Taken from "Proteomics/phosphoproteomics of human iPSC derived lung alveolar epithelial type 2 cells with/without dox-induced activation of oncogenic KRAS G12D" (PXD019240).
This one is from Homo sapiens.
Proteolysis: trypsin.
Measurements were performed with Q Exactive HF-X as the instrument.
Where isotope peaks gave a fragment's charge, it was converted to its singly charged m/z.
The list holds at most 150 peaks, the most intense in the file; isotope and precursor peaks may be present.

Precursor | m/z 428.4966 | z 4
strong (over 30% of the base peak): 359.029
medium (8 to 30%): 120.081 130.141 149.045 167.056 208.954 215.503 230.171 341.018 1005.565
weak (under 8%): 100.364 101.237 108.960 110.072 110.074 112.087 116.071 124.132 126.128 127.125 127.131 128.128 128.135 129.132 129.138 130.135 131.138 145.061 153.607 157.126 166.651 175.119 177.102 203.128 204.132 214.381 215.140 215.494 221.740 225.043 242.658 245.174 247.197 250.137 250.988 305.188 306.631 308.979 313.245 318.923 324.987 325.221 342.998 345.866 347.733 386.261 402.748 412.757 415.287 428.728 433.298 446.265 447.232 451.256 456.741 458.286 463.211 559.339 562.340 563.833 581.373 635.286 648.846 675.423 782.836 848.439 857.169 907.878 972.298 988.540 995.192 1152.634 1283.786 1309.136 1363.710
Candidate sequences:
1. GK[TMT6plex]SGFNSK[TMT6plex]SGQR [highly likely]
Mods: a TMT 6/10/11-plex tag on K2 and a TMT 6/10/11-plex tag on K8 | Chemical formula: C67[13C]8H125N21[15N]2O22 | Calculated mass: 1709.9579 Da | Error: -0.3 ppm | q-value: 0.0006 | Protein match: Heterogeneous nuclear ribonucleoproteins C1/C2 (HNRNPC, P07910) | Taxon: Homo sapiens | Measured neutral mass: 1709.957 Da
Annotation:
175.119: y1
447.232: y4
402.748: y5^2
446.265: y6^2
1005.565: y7
1152.634: y8
648.846: y10^2
415.287: b2
559.339: b4
988.540: y7-NH3
242.658: b3-H2O^2
112.087: imm(R-NH3)
120.081: imm(F)
230.171: tag ion
126.128: tag reporter
127.125: tag reporter
127.131: tag reporter
128.128: tag reporter
128.135: tag reporter
129.132: tag reporter
129.138: tag reporter
130.135: tag reporter
130.141: tag reporter
131.138: tag reporter